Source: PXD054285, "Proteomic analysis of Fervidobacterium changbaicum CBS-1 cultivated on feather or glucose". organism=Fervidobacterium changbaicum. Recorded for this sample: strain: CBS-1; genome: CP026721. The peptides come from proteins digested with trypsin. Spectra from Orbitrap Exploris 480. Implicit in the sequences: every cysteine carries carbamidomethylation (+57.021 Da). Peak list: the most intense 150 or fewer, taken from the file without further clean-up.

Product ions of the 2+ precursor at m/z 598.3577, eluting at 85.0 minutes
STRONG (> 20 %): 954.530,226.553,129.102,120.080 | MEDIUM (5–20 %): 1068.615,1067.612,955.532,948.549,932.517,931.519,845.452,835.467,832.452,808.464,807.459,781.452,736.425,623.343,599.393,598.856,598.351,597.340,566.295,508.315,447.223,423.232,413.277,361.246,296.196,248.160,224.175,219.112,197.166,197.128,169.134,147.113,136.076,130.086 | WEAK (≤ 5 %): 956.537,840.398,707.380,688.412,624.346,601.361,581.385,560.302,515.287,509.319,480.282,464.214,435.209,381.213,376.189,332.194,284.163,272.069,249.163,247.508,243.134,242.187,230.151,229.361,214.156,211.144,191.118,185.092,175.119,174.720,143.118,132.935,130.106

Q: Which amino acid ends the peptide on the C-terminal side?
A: It is lysine (K).

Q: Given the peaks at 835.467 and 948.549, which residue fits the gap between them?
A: A gap of 113.082 fits leucine or isoleucine (L/I), residue mass 113.084.

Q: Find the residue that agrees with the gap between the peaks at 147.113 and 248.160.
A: The gap comes to 101.047. The residue that fits is threonine (T), residue mass 101.048.

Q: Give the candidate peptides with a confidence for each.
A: KLFALDFLTK
Reliability: secure
Lower-ranked matches: none

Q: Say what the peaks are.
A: 120.080 immonium F, 129.102 y1-H2O, 130.086 y1-NH3, 130.106 y1-H2O isotope, 147.113 y1, 224.175 b2-H2O, 230.151 y2-H2O, 242.187 b2, 248.160 y2, 249.163 y2 isotope, 332.194 LFA internal, 361.246 y3, 376.189 LDF internal, 447.223 FALD internal, 508.315 y4, 509.319 y4 isotope, 623.343 y5, 624.346 y5 isotope, 688.412 b6, 736.425 y6, 807.459 y7, 808.464 y7 isotope, 835.467 b7, 931.519 b8-NH3, 932.517 b8-NH3 isotope, 948.549 b8, 954.530 y8, 955.532 y8 isotope, 956.537 y8 2nd isotope, 1067.612 y9, 1068.615 y9 isotope

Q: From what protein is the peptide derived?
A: Maltose ABC transporter substrate-binding protein (CBS1_02385, A0ABX5QQG3), residues 294 to 303.

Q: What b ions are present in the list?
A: b2, b6, b7 and b8.

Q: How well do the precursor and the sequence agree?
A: Calculation gives m/z 598.3579, hence an error of -0.3 ppm.

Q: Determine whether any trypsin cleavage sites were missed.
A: The missed-cleavage count is 1, with no cut after K1.